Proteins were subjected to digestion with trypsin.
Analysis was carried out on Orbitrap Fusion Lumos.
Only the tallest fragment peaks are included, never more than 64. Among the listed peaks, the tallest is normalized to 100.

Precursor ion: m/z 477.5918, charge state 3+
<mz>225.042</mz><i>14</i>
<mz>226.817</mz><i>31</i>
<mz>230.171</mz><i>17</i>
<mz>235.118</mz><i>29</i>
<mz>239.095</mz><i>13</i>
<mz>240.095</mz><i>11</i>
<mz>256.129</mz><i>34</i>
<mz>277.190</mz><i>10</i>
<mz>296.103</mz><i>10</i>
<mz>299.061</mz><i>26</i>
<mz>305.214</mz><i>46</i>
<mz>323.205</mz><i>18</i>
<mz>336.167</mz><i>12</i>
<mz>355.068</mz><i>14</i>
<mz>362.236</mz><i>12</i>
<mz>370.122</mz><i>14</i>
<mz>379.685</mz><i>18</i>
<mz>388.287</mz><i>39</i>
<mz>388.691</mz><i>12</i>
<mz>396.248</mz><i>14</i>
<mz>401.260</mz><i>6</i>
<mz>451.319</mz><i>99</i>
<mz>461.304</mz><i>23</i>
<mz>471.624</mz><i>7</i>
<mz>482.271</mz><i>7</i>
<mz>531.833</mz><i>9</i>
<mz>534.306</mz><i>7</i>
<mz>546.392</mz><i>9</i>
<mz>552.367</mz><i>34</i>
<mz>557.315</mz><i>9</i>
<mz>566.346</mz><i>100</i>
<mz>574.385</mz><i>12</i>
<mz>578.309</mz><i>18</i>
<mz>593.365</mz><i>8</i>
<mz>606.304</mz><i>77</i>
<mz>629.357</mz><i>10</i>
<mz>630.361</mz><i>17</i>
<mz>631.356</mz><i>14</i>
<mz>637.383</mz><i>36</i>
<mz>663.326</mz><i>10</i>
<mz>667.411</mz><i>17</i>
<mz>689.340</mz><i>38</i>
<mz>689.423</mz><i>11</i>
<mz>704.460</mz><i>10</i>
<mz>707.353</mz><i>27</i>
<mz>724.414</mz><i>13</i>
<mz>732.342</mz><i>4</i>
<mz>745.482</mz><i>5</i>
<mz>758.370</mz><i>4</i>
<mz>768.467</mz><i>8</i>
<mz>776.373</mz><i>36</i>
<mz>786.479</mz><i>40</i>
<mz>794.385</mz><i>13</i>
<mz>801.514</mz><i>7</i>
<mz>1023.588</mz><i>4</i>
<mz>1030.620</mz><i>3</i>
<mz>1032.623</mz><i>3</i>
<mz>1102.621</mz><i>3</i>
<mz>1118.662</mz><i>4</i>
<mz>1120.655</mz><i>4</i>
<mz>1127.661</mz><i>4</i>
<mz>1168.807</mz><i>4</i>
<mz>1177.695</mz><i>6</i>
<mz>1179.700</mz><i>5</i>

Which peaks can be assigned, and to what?
m/z 451.319: y1 +K(tmtpro)
m/z 566.346: y2 +D
m/z 637.383: y3 +A
m/z 724.414: y4 +S
m/z 362.236: b1 +(tmtpro)-G
m/z 606.304: b3 +DE
m/z 707.353: b4 +T
m/z 794.385: b5 +S
m/z 689.340: b4-H2O
m/z 776.373: b5-H2O
m/z 578.309: a3
m/z 305.214: whole tag

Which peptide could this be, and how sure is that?
(tmtpro)-GDETSADK(tmtpro) (confidence 99%)